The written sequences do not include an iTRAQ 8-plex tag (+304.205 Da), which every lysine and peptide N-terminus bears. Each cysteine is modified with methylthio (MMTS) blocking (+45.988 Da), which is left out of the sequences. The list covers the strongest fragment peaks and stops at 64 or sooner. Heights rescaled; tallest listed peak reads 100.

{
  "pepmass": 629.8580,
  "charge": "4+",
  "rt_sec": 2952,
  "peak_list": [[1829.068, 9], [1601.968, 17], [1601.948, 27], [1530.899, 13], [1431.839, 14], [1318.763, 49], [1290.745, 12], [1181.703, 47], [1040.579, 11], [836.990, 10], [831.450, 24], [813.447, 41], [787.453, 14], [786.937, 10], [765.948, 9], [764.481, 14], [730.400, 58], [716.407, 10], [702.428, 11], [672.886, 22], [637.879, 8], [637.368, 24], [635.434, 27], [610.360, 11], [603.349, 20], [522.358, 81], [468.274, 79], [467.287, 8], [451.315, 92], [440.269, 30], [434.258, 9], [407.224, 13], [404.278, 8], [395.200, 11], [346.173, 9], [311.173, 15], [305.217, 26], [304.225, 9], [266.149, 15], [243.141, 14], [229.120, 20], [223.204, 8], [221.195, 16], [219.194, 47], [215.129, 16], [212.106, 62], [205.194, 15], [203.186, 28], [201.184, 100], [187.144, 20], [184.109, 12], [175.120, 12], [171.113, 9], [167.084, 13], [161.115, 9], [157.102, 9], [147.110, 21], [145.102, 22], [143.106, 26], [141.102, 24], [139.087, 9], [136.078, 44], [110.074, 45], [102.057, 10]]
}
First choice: YYVTIIDAPGHRDFIK
Assignment confidence: 0.90
Molecular formula: C104[13C]14H182N28[15N]2O30
Calculated mass: 2515.4049 Da
Precursor mass error: -0.8 ppm
Bond coverage: 7 of 15
Observed mass: 2515.403 Da
Assignments: 110.074 is imm(H), 451.315 is y1, 468.274 is b1, 603.349 is a2, 637.368 is y8²⁺, 672.886 is y9²⁺, 730.400 is b3, 786.937 is y11²⁺, 813.447 is b4-H2O, 831.450 is b4

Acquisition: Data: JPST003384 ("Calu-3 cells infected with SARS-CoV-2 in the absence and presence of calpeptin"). The sample was sourced from Homo sapiens. Conditions of this sample: strain: Calu-3; material: cells. The enzyme used for digestion was trypsin. Acquired on TripleTOF 5600.